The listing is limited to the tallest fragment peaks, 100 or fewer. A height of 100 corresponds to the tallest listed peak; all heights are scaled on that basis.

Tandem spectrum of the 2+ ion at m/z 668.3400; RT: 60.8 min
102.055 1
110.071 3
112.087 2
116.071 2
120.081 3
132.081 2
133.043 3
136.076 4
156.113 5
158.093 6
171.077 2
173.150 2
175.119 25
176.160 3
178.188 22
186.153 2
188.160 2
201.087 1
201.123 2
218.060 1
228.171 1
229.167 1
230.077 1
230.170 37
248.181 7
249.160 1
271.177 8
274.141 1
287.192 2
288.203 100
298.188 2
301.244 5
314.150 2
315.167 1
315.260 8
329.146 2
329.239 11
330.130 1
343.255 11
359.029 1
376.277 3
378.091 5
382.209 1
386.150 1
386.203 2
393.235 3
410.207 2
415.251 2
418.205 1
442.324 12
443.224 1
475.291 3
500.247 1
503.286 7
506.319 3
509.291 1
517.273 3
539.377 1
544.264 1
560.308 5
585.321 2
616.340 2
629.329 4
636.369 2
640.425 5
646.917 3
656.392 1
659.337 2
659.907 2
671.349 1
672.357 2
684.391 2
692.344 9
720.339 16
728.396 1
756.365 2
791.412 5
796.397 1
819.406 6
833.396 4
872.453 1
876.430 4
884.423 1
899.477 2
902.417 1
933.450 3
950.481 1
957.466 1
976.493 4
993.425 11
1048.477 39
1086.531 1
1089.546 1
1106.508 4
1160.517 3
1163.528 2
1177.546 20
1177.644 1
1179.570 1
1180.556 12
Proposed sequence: [TMT6plex]-LC[Carbamidomethyl]GC[Carbamidomethyl]VGGDLR [confident]
Chemical formula: C51[13C]4H95N16[15N]O17S2
Monoisotopic mass: 1334.6638 Da
Mass error: +1.2 ppm
Share of listed intensity explained: 61%
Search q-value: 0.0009
Protein match: Malonate--CoA ligase ACSF3, mitochondrial (ACSF3, Q4G176)
Neutral mass: 1334.665 Da
Residues whose order the peaks leave open: none
Labelled peaks: 175.119 y1, 288.203 y2, 517.273 y5, 616.340 y6, 833.396 y8, 993.425 y9, 343.255 b1, 503.286 b2, 560.308 b3, 720.339 b4, 819.406 b5, 876.430 b6, 933.450 b7, 1048.477 b8, 158.093 y1-NH3, 271.177 y2-NH3, 386.203 y3-NH3, 443.224 y4-NH3, 500.247 y5-NH3, 315.260 a1, 475.291 a2, 692.344 a4, 791.412 a5, 659.337 precursor-H2O²⁺, 218.060 internal C[Carbamidomethyl]G, 230.077 internal GGD, 329.146 internal VGGD, 378.091 internal C[Carbamidomethyl]GC[Carbamidomethyl], 112.087 immonium R-NH3, 133.043 immonium C(cam), 230.170 tag ion

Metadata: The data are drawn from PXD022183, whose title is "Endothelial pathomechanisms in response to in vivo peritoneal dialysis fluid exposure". organism=Homo sapiens. Digestion enzyme: trypsin. Instrument and fragmentation method: Q Exactive, HCD.